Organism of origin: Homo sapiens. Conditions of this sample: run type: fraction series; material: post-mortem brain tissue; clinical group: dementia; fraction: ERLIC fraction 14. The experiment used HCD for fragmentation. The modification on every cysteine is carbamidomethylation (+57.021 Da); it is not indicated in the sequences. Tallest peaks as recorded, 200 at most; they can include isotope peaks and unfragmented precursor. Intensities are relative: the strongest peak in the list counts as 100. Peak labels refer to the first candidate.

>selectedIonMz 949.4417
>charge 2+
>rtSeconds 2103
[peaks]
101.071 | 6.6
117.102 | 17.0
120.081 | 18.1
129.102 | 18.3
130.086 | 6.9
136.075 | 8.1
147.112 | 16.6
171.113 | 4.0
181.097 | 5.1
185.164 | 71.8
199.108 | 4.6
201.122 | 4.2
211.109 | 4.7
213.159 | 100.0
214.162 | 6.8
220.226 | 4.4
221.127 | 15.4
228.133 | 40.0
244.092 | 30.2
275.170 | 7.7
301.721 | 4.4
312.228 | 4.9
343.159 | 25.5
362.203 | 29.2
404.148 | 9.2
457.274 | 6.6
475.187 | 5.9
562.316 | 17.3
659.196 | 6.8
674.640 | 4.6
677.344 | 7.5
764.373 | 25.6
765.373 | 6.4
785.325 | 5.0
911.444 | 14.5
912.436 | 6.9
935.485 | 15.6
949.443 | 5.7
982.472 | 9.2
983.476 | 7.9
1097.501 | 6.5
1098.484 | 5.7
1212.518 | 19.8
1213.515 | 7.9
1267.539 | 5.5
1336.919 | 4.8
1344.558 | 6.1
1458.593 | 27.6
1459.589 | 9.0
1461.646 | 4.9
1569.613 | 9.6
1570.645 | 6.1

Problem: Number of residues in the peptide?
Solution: Length: 17 residues.

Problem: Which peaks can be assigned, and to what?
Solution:
| m/z | ion |
|---|---|
| 147.112 | y1 +K |
| 275.170 | y2 +Q |
| 362.203 | y3 +S |
| 562.316 | y5 +SL |
| 677.344 | y6 +D |
| 764.373 | y7 +S |
| 911.444 | y8 +F |
| 982.472 | y9 +A |
| 1097.501 | y10 +D |
| 1212.518 | y11 +D |
| 1458.593 | y13 +DM |
| 213.159 | b2 +IV |
| 312.228 | b3 +V |
| 129.102 | y1-H2O |
| 130.086 | y1-NH3 |
| 457.274 | y4-H2O |
| 1569.613 | y14-NH3 |
| 785.325 | y14-NH3++ |
| 185.164 | a2 |
| 949.443 | p++ |
| 201.122 | int(SL) |
| 228.133 | int(VQ) |
| 244.092 | int(QD) |
| 343.159 | int(VQD) |
| 101.071 | imm. Q |
| 120.081 | imm. F |
| 214.162 | b2 isotope |
| 765.373 | y7 isotope |
| 983.476 | y9 isotope |
| 1213.515 | y11 isotope |
| 1459.589 | y13 isotope |

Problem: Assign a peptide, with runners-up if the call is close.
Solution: IVVQDMDDAFSDSLSQK
Confidence: 99%